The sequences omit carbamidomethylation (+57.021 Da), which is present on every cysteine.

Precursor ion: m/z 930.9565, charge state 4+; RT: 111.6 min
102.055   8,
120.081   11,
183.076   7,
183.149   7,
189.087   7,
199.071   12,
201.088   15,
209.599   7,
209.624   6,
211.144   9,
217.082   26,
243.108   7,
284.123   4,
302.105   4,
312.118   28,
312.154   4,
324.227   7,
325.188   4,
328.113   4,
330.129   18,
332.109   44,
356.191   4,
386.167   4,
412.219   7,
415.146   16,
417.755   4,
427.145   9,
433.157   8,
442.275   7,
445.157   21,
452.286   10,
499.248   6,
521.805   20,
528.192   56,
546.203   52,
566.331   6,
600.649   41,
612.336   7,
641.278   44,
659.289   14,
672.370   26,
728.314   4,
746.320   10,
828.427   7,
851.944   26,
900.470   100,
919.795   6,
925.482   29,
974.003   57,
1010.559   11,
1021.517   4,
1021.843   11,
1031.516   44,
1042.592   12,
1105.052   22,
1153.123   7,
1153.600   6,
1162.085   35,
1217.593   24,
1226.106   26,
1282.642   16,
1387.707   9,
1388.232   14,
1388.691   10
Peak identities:
y4 442.28
y7++ +HVR 417.76
y9 +AH 1042.59
y9++ 521.81
y12++ +SVD 672.37
y15++ +PFD 851.94
y16++ +P 900.47
y16+++ 600.65
y17++ +F 974.00
y18++ +D 1031.52
y19++ +F 1105.05
y20++ +N 1162.09
y21++ +Q 1226.11
y22++ +L 1282.64
y24++ +PL 1387.71
y24+++ 925.48
y27+++ +SSN 1021.52
b2 +(ac)-AS 201.09
b3 +E 330.13
b4 +D 445.16
b5 +T 546.20
b6 +L 659.29
b7 +S 746.32
y21-NH3++ 1217.59
b2-H2O 183.08
b3-H2O 312.12
b4-H2O 427.15
b5-H2O 528.19
b6-H2O 641.28
b7-H2O 728.31
int. PL-CO 183.15
int. SE-CO 189.09
int. SE-H2O 199.07
int. PL 211.14
int. SE 217.08
int. QN 243.11
int. PLL 324.23
int. NPL 325.19
int. SED 332.11
int. LQN 356.19
int. SSNP 386.17
int. SNPL 412.22
int. SEDT 433.16
int. PLLQ 452.29
int. PLLQN 566.33
imm. E 102.06
imm. F 120.08
y27+++ isotope 1021.84
Candidates:
1) (ac)-ASEDTLSSNPLLQNFDFPPFDSVDAHHVRPGIR - 0.99
PTMs: acetylation on the N-terminus
Elemental formula: C165H246N46O53
Precursor mass error: +0.0 ppm
Bond coverage: 19 of 32

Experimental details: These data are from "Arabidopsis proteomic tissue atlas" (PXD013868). Species: Arabidopsis thaliana. Sample details: strain: Columbia-0; genotype: wild type. Digestion protease: trypsin. Spectra were recorded on Q Exactive HF using HCD fragmentation.